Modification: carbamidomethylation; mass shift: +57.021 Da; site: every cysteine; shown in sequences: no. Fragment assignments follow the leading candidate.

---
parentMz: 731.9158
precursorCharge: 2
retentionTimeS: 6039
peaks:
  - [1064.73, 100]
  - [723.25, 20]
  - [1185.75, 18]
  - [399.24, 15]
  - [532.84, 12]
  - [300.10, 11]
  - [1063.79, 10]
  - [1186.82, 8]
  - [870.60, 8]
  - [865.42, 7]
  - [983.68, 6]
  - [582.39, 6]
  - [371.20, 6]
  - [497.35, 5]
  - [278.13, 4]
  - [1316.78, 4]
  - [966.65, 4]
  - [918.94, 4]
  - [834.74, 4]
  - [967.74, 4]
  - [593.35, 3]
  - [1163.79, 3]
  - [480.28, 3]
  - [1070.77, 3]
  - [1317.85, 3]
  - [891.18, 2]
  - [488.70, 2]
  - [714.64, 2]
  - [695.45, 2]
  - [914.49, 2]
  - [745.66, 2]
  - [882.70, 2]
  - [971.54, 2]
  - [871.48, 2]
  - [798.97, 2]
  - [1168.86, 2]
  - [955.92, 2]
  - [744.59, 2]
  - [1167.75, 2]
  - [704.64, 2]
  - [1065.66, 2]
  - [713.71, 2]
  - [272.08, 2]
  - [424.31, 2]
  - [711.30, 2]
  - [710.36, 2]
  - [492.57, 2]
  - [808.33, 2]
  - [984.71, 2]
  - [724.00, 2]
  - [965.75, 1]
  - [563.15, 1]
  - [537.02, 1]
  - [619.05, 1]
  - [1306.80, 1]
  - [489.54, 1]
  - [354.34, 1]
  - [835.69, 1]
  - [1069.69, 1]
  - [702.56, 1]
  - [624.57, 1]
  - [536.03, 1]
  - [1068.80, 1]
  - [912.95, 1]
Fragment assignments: 1064.73: y10; 532.84: y10^2+; 1163.79: y11 +V; 582.39: y11^2+; 300.10: b3 +GEL; 399.24: b4 +V; 834.74: y8-18; 593.35: b6-18; 371.20: a4; 723.25: precursor-18^2+; 835.69: y8-18 13C; 1065.66: y10 13C
Putative peptide: GELVPDEVTVGIVK[Label:13C(6)15N(2)]
How sure: high, 85%
Other candidates: nothing close
Modifications: a heavy SILAC label on K14
Calculated monoisotopic mass: 1461.8170 Da
Error: +0.0 ppm
Cleavages seen: 2 of 13
Protein match: Adenylate kinase (adk, P65201)
Position in protein: 56-69
Stretches of unproven order: G1-L3, P5-K14

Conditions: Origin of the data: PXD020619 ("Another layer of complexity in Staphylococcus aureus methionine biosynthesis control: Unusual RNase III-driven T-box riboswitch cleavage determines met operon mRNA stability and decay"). Species sampled: Staphylococcus aureus subsp. aureus str. Newman. The peptides come from proteins digested with trypsin. MS2 fragmentation method: CID. Low-resolution MS/MS; allow 0.5 m/z on fragment masses.